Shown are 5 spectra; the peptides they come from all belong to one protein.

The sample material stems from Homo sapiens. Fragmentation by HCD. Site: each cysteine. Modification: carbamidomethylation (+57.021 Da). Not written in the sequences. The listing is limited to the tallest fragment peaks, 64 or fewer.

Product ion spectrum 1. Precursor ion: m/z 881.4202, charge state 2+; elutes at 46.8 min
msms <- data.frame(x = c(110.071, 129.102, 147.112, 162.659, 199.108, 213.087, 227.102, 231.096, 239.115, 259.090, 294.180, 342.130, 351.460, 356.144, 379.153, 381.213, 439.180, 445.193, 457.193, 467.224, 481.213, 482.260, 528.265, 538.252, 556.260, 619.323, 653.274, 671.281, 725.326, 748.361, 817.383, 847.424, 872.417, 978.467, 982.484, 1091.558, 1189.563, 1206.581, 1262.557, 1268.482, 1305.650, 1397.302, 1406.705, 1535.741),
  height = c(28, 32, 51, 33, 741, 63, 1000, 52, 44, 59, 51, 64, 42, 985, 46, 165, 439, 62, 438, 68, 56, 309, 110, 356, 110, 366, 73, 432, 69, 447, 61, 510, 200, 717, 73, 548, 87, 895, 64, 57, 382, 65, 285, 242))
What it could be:
1) PEETVDLMVEHTSFK | 99%
Identified fragments: imm(H) (110.071), y1-H2O (129.102), y1 (147.112), a2 (199.108), internal-ET-H2O (213.087), b2 (227.102), internal-ET (231.096), internal-HT (239.115), internal-EE (259.090), y2 (294.180), b3 (356.144), y3 (381.213), b4-H2O (439.180), internal-ETVD (445.193), b4 (457.193), internal-VEHT (467.224), y4 (482.260), a5 (528.265), b5-H2O (538.252), b5 (556.260), y5 (619.323), b6-H2O (653.274), b6 (671.281), y6 (748.361), y7 (847.424), p-H2O++ (872.417), y8 (978.467), y9 (1091.558), y10-NH3 (1189.563), y10 (1206.581), b11-H2O (1262.557), y11 (1305.650), y12 (1406.705), y13 (1535.741)

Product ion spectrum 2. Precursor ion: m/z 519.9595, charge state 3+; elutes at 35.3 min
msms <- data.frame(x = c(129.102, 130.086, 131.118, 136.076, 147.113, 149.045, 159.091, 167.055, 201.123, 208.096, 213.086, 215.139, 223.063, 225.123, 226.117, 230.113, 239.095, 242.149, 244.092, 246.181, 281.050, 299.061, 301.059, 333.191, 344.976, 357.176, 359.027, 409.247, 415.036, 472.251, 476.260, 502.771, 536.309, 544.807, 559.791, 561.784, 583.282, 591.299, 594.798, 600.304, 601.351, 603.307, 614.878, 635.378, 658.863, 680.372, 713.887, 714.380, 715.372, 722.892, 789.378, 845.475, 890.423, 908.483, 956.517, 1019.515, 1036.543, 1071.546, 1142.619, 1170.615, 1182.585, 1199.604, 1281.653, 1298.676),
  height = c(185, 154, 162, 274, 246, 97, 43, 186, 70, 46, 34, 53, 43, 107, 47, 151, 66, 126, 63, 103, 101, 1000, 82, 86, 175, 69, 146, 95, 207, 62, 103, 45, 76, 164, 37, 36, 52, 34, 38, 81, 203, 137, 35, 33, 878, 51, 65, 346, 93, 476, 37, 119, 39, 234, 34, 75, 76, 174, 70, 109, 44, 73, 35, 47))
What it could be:
1) IQDISRPPLEYVK | 99%
Identified fragments: y1-H2O (129.102), y1-NH3 (130.086), imm(Y) (136.076), y1 (147.113), internal-IS (201.123), b2-NH3 (225.123), b2 (242.149), internal-QD (244.092), y2 (246.181), b3 (357.176), y3 (409.247), internal-DISR (472.251), y9++ (544.807), internal-PPLEY (600.304), y10++ (601.351), y11++ (658.863), y12-H2O++ (713.887), y12-NH3++ (714.380), y12++ (722.892), y7 (845.475)

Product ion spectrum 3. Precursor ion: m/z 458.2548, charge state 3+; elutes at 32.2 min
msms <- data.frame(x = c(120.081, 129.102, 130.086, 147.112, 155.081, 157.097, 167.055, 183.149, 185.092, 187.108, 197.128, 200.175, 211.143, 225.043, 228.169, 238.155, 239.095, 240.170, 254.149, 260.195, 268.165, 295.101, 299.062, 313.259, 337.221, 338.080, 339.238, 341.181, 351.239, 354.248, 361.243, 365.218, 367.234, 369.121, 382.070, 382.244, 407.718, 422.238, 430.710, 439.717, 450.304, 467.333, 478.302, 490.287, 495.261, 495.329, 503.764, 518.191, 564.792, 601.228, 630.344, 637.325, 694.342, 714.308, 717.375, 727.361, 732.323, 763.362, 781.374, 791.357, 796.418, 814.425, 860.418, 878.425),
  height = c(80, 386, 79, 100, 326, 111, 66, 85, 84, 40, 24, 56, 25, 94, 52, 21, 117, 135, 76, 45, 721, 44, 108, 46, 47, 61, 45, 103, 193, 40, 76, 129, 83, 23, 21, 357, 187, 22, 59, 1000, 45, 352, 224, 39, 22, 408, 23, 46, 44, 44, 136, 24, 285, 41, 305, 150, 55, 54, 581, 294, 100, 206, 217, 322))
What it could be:
1) KVPGIPSGM[Oxidation]ETLK | 99%
Identified fragments: y1-H2O (129.102), y1-NH3 (130.086), y1 (147.112), internal-PG (155.081), internal-PS-CO (157.097), internal-PS (185.092), internal-VP (197.128), a2 (200.175), b2-NH3 (211.143), b2 (228.169), internal-VPG (254.149), y2 (260.195), internal-PGI (268.165), a4 (354.248), y3 (361.243), b4-NH3 (365.218), internal-VPGI (367.234), b4 (382.244), y8-CH4SO++ (407.718), y8-H2O++ (430.710), y8++ (439.717), a5 (467.333), b5-NH3 (478.302), y4 (490.287), b5 (495.329), internal-PSGM[Oxidation]E (518.191), y6-CH4SO (630.344), y5 (637.325), y6 (694.342), y7-CH4SO (717.375), y7-H2O (763.362), y7 (781.374), y8-CH4SO (814.425), y8-H2O (860.418), y8 (878.425)

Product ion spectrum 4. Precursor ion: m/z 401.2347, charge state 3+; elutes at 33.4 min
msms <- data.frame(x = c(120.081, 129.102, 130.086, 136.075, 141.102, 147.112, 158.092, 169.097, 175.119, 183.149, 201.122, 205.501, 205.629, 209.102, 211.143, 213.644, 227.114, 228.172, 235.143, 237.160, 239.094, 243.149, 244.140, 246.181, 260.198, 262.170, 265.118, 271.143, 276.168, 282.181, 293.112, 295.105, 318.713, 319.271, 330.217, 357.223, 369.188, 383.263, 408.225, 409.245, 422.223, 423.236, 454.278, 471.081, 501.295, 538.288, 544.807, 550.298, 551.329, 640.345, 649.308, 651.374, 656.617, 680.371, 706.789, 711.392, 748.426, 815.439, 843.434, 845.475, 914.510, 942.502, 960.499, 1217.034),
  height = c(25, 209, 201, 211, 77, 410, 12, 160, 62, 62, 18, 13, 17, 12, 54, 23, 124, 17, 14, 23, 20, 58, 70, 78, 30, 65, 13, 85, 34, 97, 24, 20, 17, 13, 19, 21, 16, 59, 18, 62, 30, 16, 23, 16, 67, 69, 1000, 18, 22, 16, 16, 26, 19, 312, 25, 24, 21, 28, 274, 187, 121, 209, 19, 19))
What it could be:
1) ISRPPLEYVK | 99%
Identified fragments: y1-H2O (129.102), y1-NH3 (130.086), imm(Y) (136.075), y1 (147.112), internal-PL-CO (183.149), b2 (201.122), internal-PL (211.143), y2-H2O (228.172), internal-SR (244.140), y2 (246.181), internal-EY-CO (265.118), b5++ (276.168), internal-EY (293.112), b3 (357.223), y3 (409.245), y7++ (423.236), b4 (454.278), y8++ (501.295), y4 (538.288), y9++ (544.807), b5 (551.329), y5 (651.374), y6 (748.426), y7 (845.475)

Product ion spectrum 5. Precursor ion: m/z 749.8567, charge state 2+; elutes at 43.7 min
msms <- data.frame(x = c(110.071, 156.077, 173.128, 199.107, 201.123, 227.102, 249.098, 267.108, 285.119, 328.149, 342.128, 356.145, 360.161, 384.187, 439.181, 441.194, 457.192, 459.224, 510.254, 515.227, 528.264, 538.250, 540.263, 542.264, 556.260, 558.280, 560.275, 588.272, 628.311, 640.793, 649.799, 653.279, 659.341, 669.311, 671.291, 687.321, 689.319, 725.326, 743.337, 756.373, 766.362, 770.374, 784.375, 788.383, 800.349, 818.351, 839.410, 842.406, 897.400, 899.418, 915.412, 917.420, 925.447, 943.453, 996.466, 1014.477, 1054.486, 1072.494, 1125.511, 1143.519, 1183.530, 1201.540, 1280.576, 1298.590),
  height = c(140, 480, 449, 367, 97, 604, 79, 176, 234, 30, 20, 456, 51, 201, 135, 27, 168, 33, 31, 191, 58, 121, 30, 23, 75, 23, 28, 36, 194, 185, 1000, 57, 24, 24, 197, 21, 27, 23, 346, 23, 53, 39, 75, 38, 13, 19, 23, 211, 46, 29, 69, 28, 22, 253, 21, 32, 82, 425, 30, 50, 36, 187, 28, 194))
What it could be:
1) SLPEETVDLMVEH | 99%
Identified fragments: imm(H) (110.071), y1 (156.077), a2 (173.128), internal-PE-CO (199.107), b2 (201.123), internal-PE (227.102), y2-H2O (267.108), y2 (285.119), internal-PEE (356.145), y3 (384.187), internal-PEET (457.192), internal-VDLM (459.224), y4 (515.227), a5 (528.264), b5-H2O (538.250), b5 (556.260), y5 (628.311), y11-H2O++ (640.793), y11++ (649.799), internal-PEETVD (671.291), y6-H2O (725.326), y6 (743.337), b7 (756.373), y7 (842.406), y8-H2O (925.447), y8 (943.453), y9-H2O (1054.486), y9 (1072.494), y10-H2O (1183.530), y10 (1201.540), y11-H2O (1280.576), y11 (1298.590)

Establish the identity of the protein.
Sulfotransferase 1A2 (SULT1A2, P50226).

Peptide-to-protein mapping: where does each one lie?
IQDISRPPLEYVK (4-16), ISRPPLEYVK (7-16), KVPGIPSGMETLK (85-97), SLPEETVDLMVEH (214-226), PEETVDLMVEHTSFK (216-230).

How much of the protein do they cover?
Coverage 15% (43/295 residues).